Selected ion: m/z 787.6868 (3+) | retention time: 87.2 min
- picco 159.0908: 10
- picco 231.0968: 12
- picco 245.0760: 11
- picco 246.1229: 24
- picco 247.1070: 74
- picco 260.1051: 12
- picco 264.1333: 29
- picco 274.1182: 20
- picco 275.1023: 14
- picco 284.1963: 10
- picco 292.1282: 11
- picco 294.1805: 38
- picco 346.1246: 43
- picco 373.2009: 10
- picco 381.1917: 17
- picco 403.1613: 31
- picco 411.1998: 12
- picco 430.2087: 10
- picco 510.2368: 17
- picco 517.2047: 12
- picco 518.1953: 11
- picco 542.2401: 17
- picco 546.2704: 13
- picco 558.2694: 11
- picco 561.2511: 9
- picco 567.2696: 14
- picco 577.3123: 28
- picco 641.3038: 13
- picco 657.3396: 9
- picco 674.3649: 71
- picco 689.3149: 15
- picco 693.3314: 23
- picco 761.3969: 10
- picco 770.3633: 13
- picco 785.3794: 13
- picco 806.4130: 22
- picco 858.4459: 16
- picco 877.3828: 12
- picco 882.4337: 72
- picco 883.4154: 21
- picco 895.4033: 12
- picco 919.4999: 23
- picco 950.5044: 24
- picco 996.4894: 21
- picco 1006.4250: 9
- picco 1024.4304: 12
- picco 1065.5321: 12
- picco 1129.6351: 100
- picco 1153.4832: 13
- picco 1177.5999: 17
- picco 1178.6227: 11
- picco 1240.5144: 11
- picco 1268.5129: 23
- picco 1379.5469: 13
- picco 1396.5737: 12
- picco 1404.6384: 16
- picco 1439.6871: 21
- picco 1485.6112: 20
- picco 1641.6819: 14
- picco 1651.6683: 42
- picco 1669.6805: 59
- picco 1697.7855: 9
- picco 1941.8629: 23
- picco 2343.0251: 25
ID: QYQDEEEFDRYPSPPWFK
Posterior probability: 0.99
Modifications: none | Calculated mass: 2360.0386 Da | Precursor mass error: -0.0 ppm | Intensity explained: 30% | Bond coverage: 8 of 17 | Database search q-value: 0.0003 | From protein: Uncharacterized protein (g.18630, A0A1B6FTU5) | Residues: 97-114 | Measured neutral mass: 2360.039 Da | Stretches of unproven order: Q1-Y2, D4-E5, E6-Y11, P15-W16, F17-K18
Labelled peaks:
- picco 159.0908: 10 (Imm-W)
- picco 231.0968: 12 (?)
- picco 245.0760: 11 (?)
- picco 246.1229: 24 (?)
- picco 247.1070: 74 (?)
- picco 260.1051: 12 (?)
- picco 264.1333: 29 (a2)
- picco 274.1182: 20 (b2-H2O)
- picco 275.1023: 14 (b2-NH3)
- picco 284.1963: 10 (?)
- picco 292.1282: 11 (b2)
- picco 294.1805: 38 (y2)
- picco 346.1246: 43 (?)
- picco 373.2009: 10 (?)
- picco 381.1917: 17 (int. PPW)
- picco 403.1613: 31 (b3-NH3)
- picco 411.1998: 12 (?)
- picco 430.2087: 10 (?)
- picco 510.2368: 17 (?)
- picco 517.2047: 12 (b4-H2O)
- picco 518.1953: 11 (?)
- picco 542.2401: 17 (?)
- picco 546.2704: 13 (?)
- picco 558.2694: 11 (?)
- picco 561.2511: 9 (?)
- picco 567.2696: 14 (?)
- picco 577.3123: 28 (y4)
- picco 641.3038: 13 (?)
- picco 657.3396: 9 (y5-NH3)
- picco 674.3649: 71 (y5)
- picco 689.3149: 15 (?)
- picco 693.3314: 23 (?)
- picco 761.3969: 10 (y6)
- picco 770.3633: 13 (?)
- picco 785.3794: 13 (?)
- picco 806.4130: 22 (?)
- picco 858.4459: 16 (y7)
- picco 877.3828: 12 (?)
- picco 882.4337: 72 (?)
- picco 883.4154: 21 (?)
- picco 895.4033: 12 (?)
- picco 919.4999: 23 (?)
- picco 950.5044: 24 (?)
- picco 996.4894: 21 (?)
- picco 1006.4250: 9 (?)
- picco 1024.4304: 12 (?)
- picco 1065.5321: 12 (?)
- picco 1129.6351: 100 (?)
- picco 1153.4832: 13 (?)
- picco 1177.5999: 17 (?)
- picco 1178.6227: 11 (?)
- picco 1240.5144: 11 (?)
- picco 1268.5129: 23 (?)
- picco 1379.5469: 13 (?)
- picco 1396.5737: 12 (?)
- picco 1404.6384: 16 (?)
- picco 1439.6871: 21 (?)
- picco 1485.6112: 20 (?)
- picco 1641.6819: 14 (?)
- picco 1651.6683: 42 (?)
- picco 1669.6805: 59 (b13-H2O)
- picco 1697.7855: 9 (y13)
- picco 1941.8629: 23 (y15)
- picco 2343.0251: 25 (?)

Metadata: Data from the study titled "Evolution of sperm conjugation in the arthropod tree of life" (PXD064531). Experimental condition: organism: Cuerna striata; material: spermatostyles (pooled from several males); extract: SDS-PAGE gel slice, in-gel tryptic digest; fraction: gel slice 4. Digestion was done with trypsin. Data were collected on Orbitrap Fusion Lumos.